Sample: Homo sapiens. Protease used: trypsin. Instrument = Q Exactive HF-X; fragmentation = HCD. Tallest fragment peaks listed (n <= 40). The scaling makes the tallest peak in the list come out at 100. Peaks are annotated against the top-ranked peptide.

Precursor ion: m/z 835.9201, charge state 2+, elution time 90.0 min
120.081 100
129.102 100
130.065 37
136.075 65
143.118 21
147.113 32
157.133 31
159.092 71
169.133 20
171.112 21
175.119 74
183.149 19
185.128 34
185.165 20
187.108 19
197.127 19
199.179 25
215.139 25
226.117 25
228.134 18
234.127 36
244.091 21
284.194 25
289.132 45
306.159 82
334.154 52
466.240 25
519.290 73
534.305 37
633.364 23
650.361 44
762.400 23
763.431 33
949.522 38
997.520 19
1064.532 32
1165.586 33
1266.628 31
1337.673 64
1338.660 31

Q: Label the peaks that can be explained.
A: 175.119 -> y1, 466.240 -> y3, 650.361 -> y5, 763.431 -> y6, 949.522 -> y7, 1064.532 -> y8, 1165.586 -> y9, 1266.628 -> y10, 1337.673 -> y11, 334.154 -> b2, 306.159 -> a2, 157.133 -> internal IA-CO, 185.128 -> internal IA, 120.081 -> F immonium, 136.075 -> Y immonium, 159.092 -> W immonium

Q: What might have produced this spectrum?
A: WFATTDWIAIYQR (confident, 99%)